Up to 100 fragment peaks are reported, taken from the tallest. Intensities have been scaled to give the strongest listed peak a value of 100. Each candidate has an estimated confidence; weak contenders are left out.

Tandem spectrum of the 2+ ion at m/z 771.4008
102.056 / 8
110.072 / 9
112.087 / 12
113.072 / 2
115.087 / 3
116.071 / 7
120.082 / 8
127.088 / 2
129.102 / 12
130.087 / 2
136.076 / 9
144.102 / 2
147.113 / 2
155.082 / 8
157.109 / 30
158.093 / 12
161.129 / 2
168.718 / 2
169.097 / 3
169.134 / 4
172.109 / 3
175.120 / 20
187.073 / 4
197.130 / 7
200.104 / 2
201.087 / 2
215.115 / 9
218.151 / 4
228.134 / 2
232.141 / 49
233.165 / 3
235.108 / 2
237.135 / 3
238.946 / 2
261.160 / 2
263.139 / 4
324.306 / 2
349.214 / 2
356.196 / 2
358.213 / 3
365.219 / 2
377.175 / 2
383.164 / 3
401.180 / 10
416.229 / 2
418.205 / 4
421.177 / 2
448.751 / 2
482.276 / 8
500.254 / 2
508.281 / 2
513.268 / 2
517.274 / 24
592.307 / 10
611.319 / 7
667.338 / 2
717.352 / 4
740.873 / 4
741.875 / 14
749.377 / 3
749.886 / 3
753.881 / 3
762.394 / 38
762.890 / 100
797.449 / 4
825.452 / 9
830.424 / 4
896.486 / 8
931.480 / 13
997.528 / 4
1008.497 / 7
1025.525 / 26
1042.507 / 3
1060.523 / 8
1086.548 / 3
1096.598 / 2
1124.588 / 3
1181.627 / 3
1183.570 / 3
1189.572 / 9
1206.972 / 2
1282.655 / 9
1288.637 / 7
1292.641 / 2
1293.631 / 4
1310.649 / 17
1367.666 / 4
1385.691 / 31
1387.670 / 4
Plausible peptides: {"RPVEETLAEVGEGR": "99%"}
PTMs: none; Chemical formula: C64H108N20O24; Calculated monoisotopic mass: 1540.7845 Da; Bond coverage: 13 of 13; Protein match: NADH-ubiquinone oxidoreductase 21.3 kDa subunit (B13D24.010, P25710); Neutral mass: 1540.787 Da; Stretches of unproven order: none
Marked peaks: 762.89 precursor-NH3++, 232.14 y2+, 762.39 precursor-H2O++, 1385.69 y13+, 157.11 y1-H2O+, 1025.53 b9+, 517.27 y5+, 175.12 y1+, 1310.65 b12+, 931.48 y9+, 112.09 imm R-NH3, 158.09 y1-NH3+, 401.18 y4-NH3+, 215.12 y2-NH3+, 1189.57 y11+, 825.45 b7+, 1060.52 y10+, 482.28 b4+, 896.49 b8+, 102.06 imm E, 611.32 b5+, 1008.50 b9-NH3+, 197.13 int. PV, 1288.64 y12+, 418.21 y4+, 1367.67 b13+, 187.07 int. GE, 830.42 y8+, 169.13 int. PV-CO, 717.35 y7+, 1293.63 b12-NH3+, 997.53 a9+, 797.45 a7+, 237.14 b2-NH3+, 1124.59 b10+, 1042.51 y10-H2O+, 1181.63 b11+, 448.75 b8++, 513.27 b9++, 1292.64 b12-H2O+, 1096.60 a10+, 201.09 int. AE, 500.25 y5-NH3+

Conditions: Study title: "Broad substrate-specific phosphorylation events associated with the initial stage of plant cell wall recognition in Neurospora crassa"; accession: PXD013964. The specimen is from Neurospora crassa. Recorded for this sample: strain: FGSC 2489; genotype: wild type; medium: Vogel's salts, pre-grown on 2% sucrose; treatment: cellobiose; dose: 0.5%; time: 2 minute. Proteolytic enzyme: trypsin. The mass spectrometer used for acquisition was Q Exactive.